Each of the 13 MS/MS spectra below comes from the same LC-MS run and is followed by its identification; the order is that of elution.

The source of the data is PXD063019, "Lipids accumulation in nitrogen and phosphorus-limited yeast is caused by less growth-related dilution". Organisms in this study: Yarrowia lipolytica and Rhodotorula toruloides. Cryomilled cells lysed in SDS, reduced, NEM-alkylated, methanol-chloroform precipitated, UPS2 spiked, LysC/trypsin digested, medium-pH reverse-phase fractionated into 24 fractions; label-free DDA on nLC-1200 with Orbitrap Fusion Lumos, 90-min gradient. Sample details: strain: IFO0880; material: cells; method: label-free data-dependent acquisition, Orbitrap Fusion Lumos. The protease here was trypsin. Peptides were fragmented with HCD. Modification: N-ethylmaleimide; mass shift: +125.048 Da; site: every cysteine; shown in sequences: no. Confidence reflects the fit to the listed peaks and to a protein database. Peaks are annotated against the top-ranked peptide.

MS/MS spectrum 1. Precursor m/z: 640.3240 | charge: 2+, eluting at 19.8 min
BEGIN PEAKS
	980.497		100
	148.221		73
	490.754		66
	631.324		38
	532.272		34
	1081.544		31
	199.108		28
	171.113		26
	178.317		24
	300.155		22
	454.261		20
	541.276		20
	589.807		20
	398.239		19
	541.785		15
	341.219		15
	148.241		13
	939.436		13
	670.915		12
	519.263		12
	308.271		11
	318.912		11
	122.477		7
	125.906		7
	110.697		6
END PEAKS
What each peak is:
m/z 341.219: y3 +PPK
m/z 398.239: y4 +G
m/z 980.497: y9
m/z 490.754: y9^2
m/z 1081.544: y10 +T
m/z 541.276: y10^2
m/z 589.807: y11^2 +P
m/z 199.108: b2 +TP
m/z 300.155: b3 +T
m/z 939.436: b9
m/z 532.272: y10-H2O^2
m/z 171.113: a2
m/z 631.324: prec-H2O^2
Match: TPTPGQYHGPPK
Est. probability: 90%

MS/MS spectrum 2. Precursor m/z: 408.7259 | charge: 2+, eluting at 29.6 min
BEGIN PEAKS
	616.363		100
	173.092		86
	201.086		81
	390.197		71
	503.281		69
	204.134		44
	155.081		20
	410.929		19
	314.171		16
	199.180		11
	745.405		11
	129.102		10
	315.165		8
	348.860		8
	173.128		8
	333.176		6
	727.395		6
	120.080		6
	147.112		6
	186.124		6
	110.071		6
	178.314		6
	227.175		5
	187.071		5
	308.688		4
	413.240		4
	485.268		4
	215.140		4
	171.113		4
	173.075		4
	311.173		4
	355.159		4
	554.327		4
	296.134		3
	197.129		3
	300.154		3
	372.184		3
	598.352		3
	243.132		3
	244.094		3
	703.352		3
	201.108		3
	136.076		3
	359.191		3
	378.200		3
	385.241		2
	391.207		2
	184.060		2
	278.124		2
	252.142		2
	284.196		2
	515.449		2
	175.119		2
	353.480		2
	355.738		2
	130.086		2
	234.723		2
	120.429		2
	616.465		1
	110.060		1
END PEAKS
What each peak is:
m/z 147.112: y1 +K
m/z 204.134: y2 +G
m/z 333.176: y3 +E
m/z 390.197: y4 +G
m/z 503.281: y5 +L
m/z 252.142: y5^2
m/z 616.363: y6 +L
m/z 308.688: y6^2
m/z 745.405: y7 +E
m/z 201.086: b2 +AE
m/z 314.171: b3 +L
m/z 129.102: y1-H2O
m/z 130.086: y1-NH3
m/z 186.124: y2-H2O
m/z 315.165: y3-H2O
m/z 372.184: y4-H2O
m/z 485.268: y5-H2O
m/z 598.352: y6-H2O
m/z 727.395: y7-H2O
m/z 173.092: a2
m/z 171.113: internal LG
m/z 187.071: internal GE
m/z 199.180: internal LL-CO
m/z 215.140: internal EL-CO
m/z 227.175: internal LL
m/z 243.132: internal EL
m/z 244.094: internal GEG
m/z 284.196: internal LLG
m/z 300.154: internal LGE
m/z 413.240: internal ELLG
Match: AELLGEGK
Est. probability: 99%

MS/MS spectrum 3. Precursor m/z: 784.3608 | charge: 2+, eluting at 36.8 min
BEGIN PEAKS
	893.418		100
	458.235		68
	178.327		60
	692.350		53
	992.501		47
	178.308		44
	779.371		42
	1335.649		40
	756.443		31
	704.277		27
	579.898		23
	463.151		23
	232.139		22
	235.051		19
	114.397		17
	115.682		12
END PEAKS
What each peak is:
m/z 232.139: y2 +GR
m/z 458.235: y4 +PE
m/z 692.350: y6 +PH
m/z 779.371: y7 +S
m/z 893.418: y8 +N
m/z 992.501: y9 +V
m/z 1335.649: y12 +DDL
m/z 463.151: b4
Match: TMDDLVNSPHPEGR
Est. probability: 99%

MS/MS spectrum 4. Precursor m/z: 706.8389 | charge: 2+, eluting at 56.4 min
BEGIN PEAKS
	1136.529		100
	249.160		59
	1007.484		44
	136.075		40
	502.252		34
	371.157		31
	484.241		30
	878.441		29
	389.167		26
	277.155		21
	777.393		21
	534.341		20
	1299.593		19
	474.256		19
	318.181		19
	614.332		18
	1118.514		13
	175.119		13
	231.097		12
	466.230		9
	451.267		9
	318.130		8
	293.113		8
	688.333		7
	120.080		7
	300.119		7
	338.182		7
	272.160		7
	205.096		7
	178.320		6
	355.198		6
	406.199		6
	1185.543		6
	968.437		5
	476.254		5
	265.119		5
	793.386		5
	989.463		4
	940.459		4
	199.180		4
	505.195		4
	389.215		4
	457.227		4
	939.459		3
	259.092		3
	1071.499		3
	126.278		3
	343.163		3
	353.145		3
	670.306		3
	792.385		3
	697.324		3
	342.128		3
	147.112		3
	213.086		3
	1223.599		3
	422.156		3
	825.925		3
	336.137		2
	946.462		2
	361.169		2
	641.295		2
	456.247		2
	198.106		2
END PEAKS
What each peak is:
m/z 175.119: y1 +R
m/z 338.182: y2 +Y
m/z 451.267: y3 +L
m/z 614.332: y4 +Y
m/z 777.393: y5 +Y
m/z 878.441: y6 +T
m/z 1007.484: y7 +E
m/z 1136.529: y8 +E
m/z 1299.593: y9 +Y
m/z 277.155: b2 +LY
m/z 406.199: b3 +E
m/z 1118.514: y8-H2O
m/z 641.295: y9-H2O^2
m/z 249.160: a2
m/z 213.086: internal ET-H2O
m/z 231.097: internal ET
m/z 259.092: internal EE
m/z 265.119: internal TY
m/z 293.113: internal YE
m/z 422.156: internal YEE
m/z 136.075: imm. Y
Match: LYEETYYLYR
Est. probability: 99%

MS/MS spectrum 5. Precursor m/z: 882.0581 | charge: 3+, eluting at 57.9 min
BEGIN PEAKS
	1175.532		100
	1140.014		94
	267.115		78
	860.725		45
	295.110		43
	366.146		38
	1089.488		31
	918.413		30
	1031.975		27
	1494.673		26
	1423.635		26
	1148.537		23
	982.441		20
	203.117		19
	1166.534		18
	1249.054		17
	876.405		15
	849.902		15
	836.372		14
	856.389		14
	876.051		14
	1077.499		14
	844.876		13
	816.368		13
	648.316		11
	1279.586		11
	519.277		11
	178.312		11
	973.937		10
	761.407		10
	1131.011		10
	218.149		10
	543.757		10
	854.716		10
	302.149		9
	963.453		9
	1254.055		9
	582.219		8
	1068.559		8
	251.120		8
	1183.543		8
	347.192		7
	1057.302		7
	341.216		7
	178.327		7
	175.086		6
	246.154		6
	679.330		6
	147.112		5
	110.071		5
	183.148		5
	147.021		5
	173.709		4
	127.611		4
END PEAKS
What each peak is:
m/z 147.112: y1 +K
m/z 218.149: y2 +A
m/z 347.192: y3 +E
m/z 519.277: y5 +TA
m/z 648.316: y6 +E
m/z 761.407: y7 +L
m/z 963.453: y9 +SD
m/z 1077.499: y10 +N
m/z 1148.537: y11 +A
m/z 1279.586: y12 +M
m/z 1423.635: y14 +GS
m/z 1494.673: y15 +A
m/z 816.368: y16^2 +H
m/z 844.876: y17^2 +G
m/z 918.413: y18^2 +F
m/z 982.441: y19^2 +Q
m/z 1031.975: y20^2 +V
m/z 1089.488: y21^2 +D
m/z 1140.014: y22^2 +T
m/z 1175.532: y23^2 +A
m/z 1249.054: y24^2 +F
m/z 295.110: b2 +M(+15.99)F
m/z 366.146: b3 +A
m/z 582.219: b5 +TD
m/z 836.372: y17-NH3^2
m/z 973.937: y19-NH3^2
m/z 1131.011: y22-H2O^2
m/z 1166.534: y23-H2O^2
m/z 302.149: b3-CH4SO
m/z 267.115: a2
m/z 860.725: prec-CH4SO^3
m/z 876.051: prec-H2O^3
m/z 110.071: imm. H
Match: M(+15.99)FATDVQFGHAGSMANSDLETAEAK
Est. probability: 99%

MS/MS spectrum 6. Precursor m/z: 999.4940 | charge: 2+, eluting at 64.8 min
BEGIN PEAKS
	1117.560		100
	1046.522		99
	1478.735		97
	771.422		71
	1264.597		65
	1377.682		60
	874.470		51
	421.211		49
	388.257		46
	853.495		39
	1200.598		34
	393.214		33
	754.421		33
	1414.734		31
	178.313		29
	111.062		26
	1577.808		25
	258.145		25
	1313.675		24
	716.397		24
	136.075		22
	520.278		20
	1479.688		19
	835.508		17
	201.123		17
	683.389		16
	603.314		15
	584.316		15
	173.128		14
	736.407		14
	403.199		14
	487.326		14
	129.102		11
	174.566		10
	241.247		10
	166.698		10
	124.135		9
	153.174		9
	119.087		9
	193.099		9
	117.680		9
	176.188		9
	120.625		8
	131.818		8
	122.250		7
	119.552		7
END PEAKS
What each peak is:
m/z 388.257: y4
m/z 487.326: y5 +V
m/z 716.397: y7 +ND
m/z 874.470: y9 +GT
m/z 1046.522: y11 +GD
m/z 1117.560: y12 +A
m/z 1264.597: y13 +M(+15.99)
m/z 1377.682: y14 +L
m/z 1478.735: y15 +T
m/z 1577.808: y16 +V
m/z 201.123: b2 +SL
m/z 258.145: b3 +G
m/z 421.211: b4 +Y
m/z 520.278: b5 +V
m/z 129.102: y1-H2O
m/z 1200.598: y13-CH4SO
m/z 1313.675: y14-CH4SO
m/z 1414.734: y15-CH4SO
m/z 403.199: b4-H2O
m/z 603.314: b6-H2O
m/z 173.128: a2
m/z 393.214: a4
m/z 136.075: imm. Y
Match: SLGYVTLM(+15.99)AGDGTNDVGALK
Est. probability: 99%

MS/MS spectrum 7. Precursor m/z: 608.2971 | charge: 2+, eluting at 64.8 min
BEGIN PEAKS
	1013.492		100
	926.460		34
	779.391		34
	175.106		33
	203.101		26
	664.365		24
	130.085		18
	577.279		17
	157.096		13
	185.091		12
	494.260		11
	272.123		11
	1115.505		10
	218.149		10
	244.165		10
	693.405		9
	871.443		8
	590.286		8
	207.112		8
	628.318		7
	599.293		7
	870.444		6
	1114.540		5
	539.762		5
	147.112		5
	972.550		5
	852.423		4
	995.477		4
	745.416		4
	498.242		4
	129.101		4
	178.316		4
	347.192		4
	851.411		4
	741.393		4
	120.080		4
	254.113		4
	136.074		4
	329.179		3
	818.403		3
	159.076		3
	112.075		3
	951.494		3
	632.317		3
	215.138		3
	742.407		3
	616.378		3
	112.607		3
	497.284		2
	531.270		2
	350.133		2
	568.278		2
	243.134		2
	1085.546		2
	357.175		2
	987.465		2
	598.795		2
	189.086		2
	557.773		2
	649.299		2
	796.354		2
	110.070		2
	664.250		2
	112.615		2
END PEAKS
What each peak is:
m/z 147.112: y1 +K
m/z 218.149: y2 +A
m/z 347.192: y3 +E
m/z 494.260: y4 +F
m/z 664.365: y6 +GL
m/z 779.391: y7 +D
m/z 926.460: y8 +F
m/z 1013.492: y9 +S
m/z 1114.540: y10 +T
m/z 557.773: y10^2
m/z 203.101: b2 +TT
m/z 129.101: y1-H2O
m/z 130.085: y1-NH3
m/z 329.179: y3-H2O
m/z 995.477: y9-H2O
m/z 498.242: y9-H2O^2
m/z 185.091: b2-H2O
m/z 272.123: b3-H2O
m/z 175.106: a2
m/z 599.293: prec-H2O^2
m/z 189.086: internal TS
m/z 350.133: internal SFD
m/z 120.080: imm. F
Match: TTSFDGLFEAK
Est. probability: 99%

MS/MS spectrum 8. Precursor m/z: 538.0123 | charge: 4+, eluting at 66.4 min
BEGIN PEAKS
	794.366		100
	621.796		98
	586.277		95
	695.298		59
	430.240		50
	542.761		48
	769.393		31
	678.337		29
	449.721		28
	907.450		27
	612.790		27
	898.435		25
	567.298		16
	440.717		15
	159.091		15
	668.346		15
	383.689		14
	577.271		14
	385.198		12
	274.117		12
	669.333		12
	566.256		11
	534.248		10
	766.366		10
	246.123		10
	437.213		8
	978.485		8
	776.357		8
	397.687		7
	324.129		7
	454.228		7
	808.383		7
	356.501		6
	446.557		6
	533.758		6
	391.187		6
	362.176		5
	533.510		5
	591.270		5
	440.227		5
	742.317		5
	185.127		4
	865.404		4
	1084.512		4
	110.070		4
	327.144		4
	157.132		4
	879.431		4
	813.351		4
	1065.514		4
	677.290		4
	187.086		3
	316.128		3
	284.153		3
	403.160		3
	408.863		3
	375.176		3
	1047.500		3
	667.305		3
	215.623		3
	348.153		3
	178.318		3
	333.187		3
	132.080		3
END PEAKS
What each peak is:
m/z 333.187: y3 +GTR
m/z 430.240: y4 +P
m/z 215.623: y4^2
m/z 567.298: y5 +H
m/z 284.153: y5^2
m/z 668.346: y6 +T
m/z 769.393: y7 +T
m/z 385.198: y7^2
m/z 898.435: y8 +E
m/z 449.721: y8^2
m/z 1084.512: y9 +W
m/z 542.761: y9^2
m/z 362.176: y9^3
m/z 586.277: y10^2 +S
m/z 391.187: y10^3
m/z 621.796: y11^2 +A
m/z 678.337: y12^2 +L
m/z 324.129: b3 +ADH
m/z 437.213: b4 +L
m/z 566.256: b5 +E
m/z 695.298: b6 +E
m/z 348.153: b6^2
m/z 794.366: b7 +V
m/z 397.687: b7^2
m/z 907.450: b8 +L
m/z 454.228: b8^2
m/z 978.485: b9 +A
m/z 1065.514: b10 +S
m/z 440.717: y8-H2O^2
m/z 534.248: y9-NH3^2
m/z 577.271: y10-H2O^2
m/z 612.790: y11-H2O^2
m/z 669.333: y12-H2O^2
m/z 677.290: b6-H2O
m/z 776.357: b7-H2O
m/z 1047.500: b10-H2O
m/z 667.305: a6
m/z 766.366: a7
m/z 533.510: prec-H2O^4
m/z 533.758: prec-NH3^4
m/z 157.132: internal LA-CO
m/z 185.127: internal LA
m/z 246.123: internal SW-CO
m/z 274.117: internal SW
m/z 316.128: internal WE
m/z 403.160: internal SWE
m/z 110.070: imm. H
m/z 159.091: imm. W
Match: ADHLEEVLASWETTHPGTR
Est. probability: 99%

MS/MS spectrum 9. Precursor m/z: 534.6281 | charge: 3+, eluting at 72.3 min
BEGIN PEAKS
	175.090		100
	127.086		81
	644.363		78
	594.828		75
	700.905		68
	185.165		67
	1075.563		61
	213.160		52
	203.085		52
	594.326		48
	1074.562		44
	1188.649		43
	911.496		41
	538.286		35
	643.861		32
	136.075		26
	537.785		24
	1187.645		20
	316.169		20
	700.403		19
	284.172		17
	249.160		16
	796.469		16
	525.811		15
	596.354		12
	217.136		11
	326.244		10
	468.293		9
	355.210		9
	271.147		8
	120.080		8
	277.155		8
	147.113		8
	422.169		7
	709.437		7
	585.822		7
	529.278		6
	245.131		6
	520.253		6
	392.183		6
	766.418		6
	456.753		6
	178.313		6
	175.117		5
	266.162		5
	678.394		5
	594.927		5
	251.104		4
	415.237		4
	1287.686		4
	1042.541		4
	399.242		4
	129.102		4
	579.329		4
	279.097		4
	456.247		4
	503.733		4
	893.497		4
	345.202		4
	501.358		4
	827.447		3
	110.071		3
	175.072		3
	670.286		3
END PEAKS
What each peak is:
m/z 147.113: y1 +K
m/z 284.172: y2 +H
m/z 355.210: y3 +A
m/z 468.293: y4 +L
m/z 596.354: y5 +Q
m/z 709.437: y6 +L
m/z 796.469: y7 +S
m/z 911.496: y8 +D
m/z 456.247: y8^2
m/z 1074.562: y9 +Y
m/z 537.785: y9^2
m/z 1187.645: y10 +L
m/z 594.326: y10^2
m/z 643.861: y11^2 +V
m/z 700.403: y12^2 +I
m/z 203.085: b2 +AM
m/z 316.169: b3 +I
m/z 415.237: b4 +V
m/z 129.102: y1-H2O
m/z 266.162: y2-H2O
m/z 579.329: y5-NH3
m/z 175.090: a2
m/z 185.165: internal IV-CO
m/z 213.160: internal IV
m/z 217.136: internal MI-CO
m/z 245.131: internal MI
m/z 249.160: internal LY-CO
m/z 251.104: internal YD-CO
m/z 277.155: internal LY
m/z 279.097: internal YD
m/z 326.244: internal IVL
m/z 392.183: internal LYD
m/z 110.071: imm. H
m/z 136.075: imm. Y
Match: AMIVLYDSLQLAHK
Est. probability: 99%

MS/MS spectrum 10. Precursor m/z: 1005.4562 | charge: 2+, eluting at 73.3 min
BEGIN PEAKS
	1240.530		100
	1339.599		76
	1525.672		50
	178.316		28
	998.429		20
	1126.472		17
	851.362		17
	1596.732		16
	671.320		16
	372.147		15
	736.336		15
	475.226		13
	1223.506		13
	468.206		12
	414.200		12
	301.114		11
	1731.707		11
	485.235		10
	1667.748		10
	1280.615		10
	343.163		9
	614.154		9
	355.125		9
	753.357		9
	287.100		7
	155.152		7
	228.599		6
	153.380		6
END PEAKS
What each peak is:
m/z 475.226: y4
m/z 736.336: y6 +NF
m/z 851.362: y7 +D
m/z 998.429: y8 +F
m/z 1126.472: y9 +Q
m/z 1240.530: y10 +N
m/z 1339.599: y11 +V
m/z 1525.672: y12 +W
m/z 1596.732: y13 +A
m/z 1667.748: y14 +A
m/z 343.163: b3 +LDN
m/z 414.200: b4 +A
m/z 485.235: b5 +A
m/z 671.320: b6 +W
m/z 1223.506: y10-NH3
m/z 468.206: b5-NH3
m/z 753.357: b7-NH3
m/z 301.114: internal DNA
Match: LDNAAWVNQFDNFEGNR
Est. probability: 99%

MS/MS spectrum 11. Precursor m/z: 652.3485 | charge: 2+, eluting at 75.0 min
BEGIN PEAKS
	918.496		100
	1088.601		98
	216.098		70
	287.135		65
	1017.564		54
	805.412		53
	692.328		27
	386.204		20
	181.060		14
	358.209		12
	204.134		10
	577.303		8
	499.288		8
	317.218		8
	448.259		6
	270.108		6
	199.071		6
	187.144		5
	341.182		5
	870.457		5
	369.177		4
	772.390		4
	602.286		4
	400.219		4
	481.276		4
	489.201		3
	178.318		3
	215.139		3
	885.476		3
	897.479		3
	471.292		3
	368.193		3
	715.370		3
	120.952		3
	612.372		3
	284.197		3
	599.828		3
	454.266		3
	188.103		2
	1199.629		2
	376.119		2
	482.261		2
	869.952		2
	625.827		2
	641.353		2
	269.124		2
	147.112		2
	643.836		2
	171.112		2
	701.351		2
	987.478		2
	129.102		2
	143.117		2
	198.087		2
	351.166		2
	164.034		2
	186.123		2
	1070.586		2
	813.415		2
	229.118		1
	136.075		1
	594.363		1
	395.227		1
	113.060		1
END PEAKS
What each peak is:
m/z 147.112: y1 +K
m/z 204.134: y2 +G
m/z 317.218: y3 +L
m/z 448.259: y4 +M
m/z 577.303: y5 +E
m/z 692.328: y6 +D
m/z 805.412: y7 +L
m/z 918.496: y8 +L
m/z 1017.564: y9 +V
m/z 1088.601: y10 +A
m/z 216.098: b2 +SQ
m/z 287.135: b3 +A
m/z 386.204: b4 +V
m/z 499.288: b5 +L
m/z 612.372: b6 +L
m/z 987.478: b9 +DEM
m/z 129.102: y1-H2O
m/z 186.123: y2-H2O
m/z 1070.586: y10-H2O
m/z 1199.629: y11-NH3
m/z 599.828: y11-H2O^2
m/z 198.087: b2-H2O
m/z 199.071: b2-NH3
m/z 269.124: b3-H2O
m/z 270.108: b3-NH3
m/z 368.193: b4-H2O
m/z 369.177: b4-NH3
m/z 481.276: b5-H2O
m/z 482.261: b5-NH3
m/z 594.363: b6-H2O
m/z 188.103: a2
m/z 358.209: a4
m/z 471.292: a5
m/z 643.836: prec-NH3^2
m/z 143.117: internal AV-CO
m/z 171.112: internal AV
m/z 229.118: internal LD
m/z 284.197: internal AVL
m/z 376.119: internal DEM
m/z 489.201: internal LDEM
Match: SQAVLLDEMLGK
Est. probability: 99%

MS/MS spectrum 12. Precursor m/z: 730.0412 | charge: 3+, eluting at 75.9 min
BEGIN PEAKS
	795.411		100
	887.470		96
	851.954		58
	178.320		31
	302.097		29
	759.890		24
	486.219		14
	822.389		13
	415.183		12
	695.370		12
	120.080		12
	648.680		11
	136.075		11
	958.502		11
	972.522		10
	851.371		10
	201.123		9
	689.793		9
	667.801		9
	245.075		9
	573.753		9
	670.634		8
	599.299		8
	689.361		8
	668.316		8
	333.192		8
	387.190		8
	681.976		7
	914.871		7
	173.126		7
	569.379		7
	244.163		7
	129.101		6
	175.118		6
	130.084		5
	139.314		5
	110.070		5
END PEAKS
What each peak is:
m/z 175.118: y1 +R
m/z 569.379: y5
m/z 695.370: y12^2
m/z 759.890: y13^2 +E
m/z 795.411: y14^2 +A
m/z 851.954: y15^2 +I
m/z 887.470: y16^2 +A
m/z 972.522: y18^2 +GL
m/z 648.680: y18^3
m/z 245.075: b2 +DE
m/z 302.097: b3 +G
m/z 415.183: b4 +L
m/z 486.219: b5 +A
m/z 599.299: b6 +I
m/z 110.070: imm. H
m/z 120.080: imm. F
Match: DEGLAIAENAFVHDHALLPR
Est. probability: 90%

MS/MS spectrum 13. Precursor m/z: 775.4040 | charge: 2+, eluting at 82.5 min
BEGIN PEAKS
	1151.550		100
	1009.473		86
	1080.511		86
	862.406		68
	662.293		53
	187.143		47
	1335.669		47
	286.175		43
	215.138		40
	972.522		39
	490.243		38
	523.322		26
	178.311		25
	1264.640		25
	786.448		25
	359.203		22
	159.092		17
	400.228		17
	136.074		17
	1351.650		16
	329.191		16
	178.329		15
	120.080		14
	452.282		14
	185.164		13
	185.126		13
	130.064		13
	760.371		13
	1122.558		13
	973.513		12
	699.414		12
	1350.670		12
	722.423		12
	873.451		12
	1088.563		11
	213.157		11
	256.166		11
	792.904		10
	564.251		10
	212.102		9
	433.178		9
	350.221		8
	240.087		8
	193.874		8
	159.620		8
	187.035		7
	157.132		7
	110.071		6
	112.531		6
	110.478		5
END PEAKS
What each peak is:
m/z 359.203: y3 +PSR
m/z 490.243: y4 +M
m/z 662.293: y6 +GD
m/z 862.406: y8 +SL
m/z 1009.473: y9 +F
m/z 1080.511: y10 +A
m/z 1151.550: y11 +A
m/z 1264.640: y12 +L
m/z 1335.669: y13 +A
m/z 215.138: b2 +TI
m/z 286.175: b3 +A
m/z 452.282: b5-H2O
m/z 523.322: b6-H2O
m/z 187.143: a2
m/z 157.132: internal IA-CO
m/z 185.126: internal IA
m/z 256.166: internal ALA
m/z 120.080: imm. F
Match: TIALAAFSLGDMPSR
Est. probability: 99%